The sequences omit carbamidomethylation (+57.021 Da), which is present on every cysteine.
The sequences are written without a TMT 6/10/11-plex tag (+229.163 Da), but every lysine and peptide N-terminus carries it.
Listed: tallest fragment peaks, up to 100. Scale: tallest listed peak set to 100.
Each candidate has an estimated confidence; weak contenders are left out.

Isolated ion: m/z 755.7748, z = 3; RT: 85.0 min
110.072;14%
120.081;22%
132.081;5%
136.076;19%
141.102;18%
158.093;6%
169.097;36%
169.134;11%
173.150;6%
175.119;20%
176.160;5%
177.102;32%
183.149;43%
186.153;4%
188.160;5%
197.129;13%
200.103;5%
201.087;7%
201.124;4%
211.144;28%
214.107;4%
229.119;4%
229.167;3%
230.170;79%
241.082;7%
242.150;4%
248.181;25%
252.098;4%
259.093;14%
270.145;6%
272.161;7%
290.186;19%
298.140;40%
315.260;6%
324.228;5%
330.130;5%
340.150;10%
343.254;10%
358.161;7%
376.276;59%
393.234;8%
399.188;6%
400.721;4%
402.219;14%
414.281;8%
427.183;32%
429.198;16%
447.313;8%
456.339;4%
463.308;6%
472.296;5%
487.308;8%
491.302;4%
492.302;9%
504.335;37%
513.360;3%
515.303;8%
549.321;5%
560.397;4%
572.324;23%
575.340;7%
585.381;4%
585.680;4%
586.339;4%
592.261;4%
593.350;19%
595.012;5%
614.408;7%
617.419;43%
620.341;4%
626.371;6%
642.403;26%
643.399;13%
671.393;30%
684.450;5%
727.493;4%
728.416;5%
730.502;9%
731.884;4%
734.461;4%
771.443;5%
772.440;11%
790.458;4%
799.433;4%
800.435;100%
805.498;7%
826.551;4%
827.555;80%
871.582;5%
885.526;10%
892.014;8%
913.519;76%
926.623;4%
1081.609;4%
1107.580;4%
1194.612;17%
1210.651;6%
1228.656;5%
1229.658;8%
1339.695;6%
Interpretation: GDLGVELPAEEVPILQK (almost certain)
Mods: only the fixed ones
Precursor mass error: -0.3 ppm
Matched intensity: 53%
Cleavages seen: 14 of 16
From protein: Pyruvate kinase (Synpcc7942_0098, Q31S39)
Location: 250-266
Observed mass: 2264.303 Da
Matched peaks:
230.17: whole tag
298.14: internal PAE
324.23: internal PIL
330.13: internal AEE
340.15: internal EEV-H2O
358.16: internal EEV
376.28: y1
402.22: b2
414.28: y5²⁺
427.18: internal PAEE
429.20: internal AEEV
487.31: a3
504.34: y2
515.30: b3
572.32: b4
617.42: y3
643.40: a5
671.39: b5
730.50: y4
772.44: a6
800.44: b6
827.56: y5
885.53: a7
913.52: b7
926.62: y6
1081.61: b9
1210.65: b10
1339.70: b11

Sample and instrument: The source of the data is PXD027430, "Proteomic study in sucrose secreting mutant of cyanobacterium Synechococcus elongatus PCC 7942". The sample comes from Synechococcus elongatus PCC 7942 = FACHB-805. Protein pellets digested with trypsin in ammonium bicarbonate/trifluoroethanol after TCEP/iodoacetamide; C18 StageTip cleanup; TMT labelling, pooled, SepPak cleanup; nanoLC C18 125 min gradient; Q Exactive HF-X, top-10 HCD. Experimental condition: strain: PCC 7942. Proteins were proteolysed with trypsin.